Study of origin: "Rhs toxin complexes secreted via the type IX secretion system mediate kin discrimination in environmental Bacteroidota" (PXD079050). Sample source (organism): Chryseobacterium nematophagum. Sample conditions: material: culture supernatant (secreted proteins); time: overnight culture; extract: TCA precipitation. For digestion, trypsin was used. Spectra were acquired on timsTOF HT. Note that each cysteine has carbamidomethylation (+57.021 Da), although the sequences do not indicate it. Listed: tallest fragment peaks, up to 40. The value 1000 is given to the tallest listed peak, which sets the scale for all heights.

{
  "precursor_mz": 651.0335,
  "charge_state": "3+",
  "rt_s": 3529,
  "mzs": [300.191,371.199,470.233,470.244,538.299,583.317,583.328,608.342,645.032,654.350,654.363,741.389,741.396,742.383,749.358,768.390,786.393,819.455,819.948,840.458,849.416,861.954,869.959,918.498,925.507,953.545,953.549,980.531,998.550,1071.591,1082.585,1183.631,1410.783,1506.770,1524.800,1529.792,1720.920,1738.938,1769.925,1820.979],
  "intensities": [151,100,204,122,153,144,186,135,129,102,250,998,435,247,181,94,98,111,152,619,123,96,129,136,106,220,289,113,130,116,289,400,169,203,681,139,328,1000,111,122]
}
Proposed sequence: IVTLNGGITEIVSALGHEK (99%)
Chemical formula: C86H147N23O28
Calculated monoisotopic mass: 1950.0786 Da
Precursor mass error: +0.0 ppm
Share of listed intensity explained: 66%
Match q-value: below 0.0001
Source protein: Hemin ABC transporter substrate-binding protein (D1632_13135, A0A3M7L7H0)
Residues: 42-60
Species: Chryseobacterium nematophagum
Measured neutral mass: 1950.079 Da
Peak identities: 300.191: int IVS, 371.199: y7²⁺, 470.233: y4, 583.317: y5, 645.032: precursor-H2O³⁺, 654.363: y6, 741.389: y7, 819.455: y16²⁺, 840.458: y8, 869.959: y17²⁺, 953.545: y9, 980.531: b10-H2O, 998.550: b10, 1082.585: y10, 1183.631: y11, 1506.770: y15-H2O, 1524.800: y15, 1720.920: y17-H2O, 1738.938: y17, 1820.979: y18-NH3